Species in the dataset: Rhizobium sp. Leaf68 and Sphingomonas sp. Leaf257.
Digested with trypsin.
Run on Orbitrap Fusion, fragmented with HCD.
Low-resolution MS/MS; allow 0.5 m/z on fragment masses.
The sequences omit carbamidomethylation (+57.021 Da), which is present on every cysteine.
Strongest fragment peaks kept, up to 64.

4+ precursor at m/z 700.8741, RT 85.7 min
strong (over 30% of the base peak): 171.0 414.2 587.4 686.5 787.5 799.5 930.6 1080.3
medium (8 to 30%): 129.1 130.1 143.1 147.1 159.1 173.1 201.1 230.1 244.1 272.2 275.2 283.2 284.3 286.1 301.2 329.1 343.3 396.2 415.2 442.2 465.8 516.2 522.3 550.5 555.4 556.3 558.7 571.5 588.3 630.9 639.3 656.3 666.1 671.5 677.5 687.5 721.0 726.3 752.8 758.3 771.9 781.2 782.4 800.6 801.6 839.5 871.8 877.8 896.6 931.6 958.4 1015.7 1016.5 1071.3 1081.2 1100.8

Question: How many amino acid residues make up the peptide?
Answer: Residue count: 27.

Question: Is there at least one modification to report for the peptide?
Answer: No, there is none to report.

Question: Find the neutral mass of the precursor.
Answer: Neutral mass = 4 × (m/z − 1.00728) = 2799.467 Da.

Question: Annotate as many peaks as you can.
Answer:
147.1  y_1 +K
275.2  y_2 +K
587.4  y_5 +AQI
686.5  y_6 +V
799.5  y_7 +L
930.6  y_8 +M
465.8  y_8^2
522.3  y_9^2 +L
1100.8  y_10 +G
630.9  y_11^2 +C
958.4  y_18^2
1015.7  y_19^2 +D
1080.3  y_20^2 +E
787.5  y_22^3 +SL
171.0  b_2 +LG
286.1  b_3 +D
442.2  b_5 +GV
671.5  b_14^2
129.1  y_1-H2O
143.1  a_2
414.2  a_5
588.3  y_5 isotope
687.5  y_6 isotope
800.6  y_7 isotope
931.6  y_8 isotope

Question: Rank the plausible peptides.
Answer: LGDGVSLEDGQKAAQACGLMLVAQIKK [0.99]

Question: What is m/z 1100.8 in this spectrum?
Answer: m/z 1100.8 is identified as y_10, representing the last 10 residues (GLMLVAQIKK), charge 1+.

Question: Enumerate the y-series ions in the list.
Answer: y1, y2, y5, y6, y7, y8, y9, y10, y11, y18, y19, y20 and y22.

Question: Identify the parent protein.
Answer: RidA family protein (N4G62_09795, A0ABU5LQY4, Sphingomonas sanguinis), residues 54 to 80 (not unique: other genes encoding it, 2).

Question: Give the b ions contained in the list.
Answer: b2, b3, b5 and b14.